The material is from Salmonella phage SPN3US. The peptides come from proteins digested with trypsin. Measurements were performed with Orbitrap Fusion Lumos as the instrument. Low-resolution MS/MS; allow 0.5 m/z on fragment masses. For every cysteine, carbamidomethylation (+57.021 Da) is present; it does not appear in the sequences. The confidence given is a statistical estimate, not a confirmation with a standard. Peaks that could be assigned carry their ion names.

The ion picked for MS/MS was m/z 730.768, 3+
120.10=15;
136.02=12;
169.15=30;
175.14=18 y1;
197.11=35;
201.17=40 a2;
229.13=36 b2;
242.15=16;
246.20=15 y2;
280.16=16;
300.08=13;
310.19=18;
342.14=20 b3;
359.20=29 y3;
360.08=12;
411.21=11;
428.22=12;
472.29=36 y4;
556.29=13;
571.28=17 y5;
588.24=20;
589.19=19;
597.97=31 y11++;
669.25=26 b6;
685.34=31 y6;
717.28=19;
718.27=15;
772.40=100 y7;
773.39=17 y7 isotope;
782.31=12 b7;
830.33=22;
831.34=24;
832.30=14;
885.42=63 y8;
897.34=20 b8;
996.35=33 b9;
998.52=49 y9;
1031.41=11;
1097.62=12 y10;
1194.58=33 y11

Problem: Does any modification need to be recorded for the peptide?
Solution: The answer is no.

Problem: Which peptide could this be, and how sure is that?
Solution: DILQQALDVPVLLSNVLIAR
Confidence: near certain, 99%

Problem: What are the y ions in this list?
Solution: y1, y2, y3, y4, y5, y6, y7, y8, y9, y10 and y11.

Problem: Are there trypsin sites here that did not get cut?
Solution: Zero missed sites.